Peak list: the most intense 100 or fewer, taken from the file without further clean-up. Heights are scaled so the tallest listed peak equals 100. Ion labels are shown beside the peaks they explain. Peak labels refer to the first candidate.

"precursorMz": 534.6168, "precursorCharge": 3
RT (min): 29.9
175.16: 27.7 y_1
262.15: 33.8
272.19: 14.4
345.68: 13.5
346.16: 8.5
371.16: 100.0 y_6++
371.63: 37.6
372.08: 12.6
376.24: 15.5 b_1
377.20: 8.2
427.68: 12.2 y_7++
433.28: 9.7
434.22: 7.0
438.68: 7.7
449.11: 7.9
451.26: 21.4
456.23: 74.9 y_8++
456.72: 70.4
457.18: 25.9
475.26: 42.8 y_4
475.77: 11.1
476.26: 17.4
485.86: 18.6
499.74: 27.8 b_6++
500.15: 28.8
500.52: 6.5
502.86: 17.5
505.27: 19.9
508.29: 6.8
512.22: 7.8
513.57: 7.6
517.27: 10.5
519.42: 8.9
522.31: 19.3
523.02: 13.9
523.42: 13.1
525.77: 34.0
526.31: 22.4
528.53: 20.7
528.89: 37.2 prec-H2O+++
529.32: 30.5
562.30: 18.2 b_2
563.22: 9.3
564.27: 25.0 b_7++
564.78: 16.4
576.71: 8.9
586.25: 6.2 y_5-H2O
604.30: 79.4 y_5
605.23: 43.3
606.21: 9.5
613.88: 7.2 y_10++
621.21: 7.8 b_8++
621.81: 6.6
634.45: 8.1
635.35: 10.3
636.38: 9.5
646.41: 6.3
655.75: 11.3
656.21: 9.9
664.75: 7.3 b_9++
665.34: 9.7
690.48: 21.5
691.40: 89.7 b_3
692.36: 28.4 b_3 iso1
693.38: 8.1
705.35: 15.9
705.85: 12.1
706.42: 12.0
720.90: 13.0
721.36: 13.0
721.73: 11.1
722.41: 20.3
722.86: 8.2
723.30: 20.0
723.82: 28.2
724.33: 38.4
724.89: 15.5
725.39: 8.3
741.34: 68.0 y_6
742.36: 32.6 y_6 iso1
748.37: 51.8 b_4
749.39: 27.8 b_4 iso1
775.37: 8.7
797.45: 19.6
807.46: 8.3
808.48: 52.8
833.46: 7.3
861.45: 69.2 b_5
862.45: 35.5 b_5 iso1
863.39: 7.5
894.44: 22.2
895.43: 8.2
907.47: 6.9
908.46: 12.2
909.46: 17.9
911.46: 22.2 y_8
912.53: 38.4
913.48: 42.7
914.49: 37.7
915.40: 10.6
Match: [TMTpro]-AWEGLHENSVR
Confidence: 0.99
Competing matches: none close
Modifications: a TMTpro tag on the N-terminus
Bond coverage: 10 of 10
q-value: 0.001
Neutral mass: 1600.829 Da

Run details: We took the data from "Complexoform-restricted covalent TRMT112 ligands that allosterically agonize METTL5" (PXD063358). In terms of species, the sample is from Homo sapiens. Sample details: strain: Ramos; material: cells; extract: streptavidin enrichment of probe-labelled proteins (protein-directed ABPP); method: TMT multiplex, MS3, Orbitrap; multiplexed conditions: DMSO or competitors FWG-1A, FWG-1B, FWG-2A, FWG-2B (50 µM, 3 h) followed by alkyne probes FWG-3A, FWG-3B, FWG-4A, FWG-4B (10 µM, 1 h); fraction: 06. The digestion used trypsin. Fragmentation mode: CID. Fragment m/z values are accurate only to about 0.5.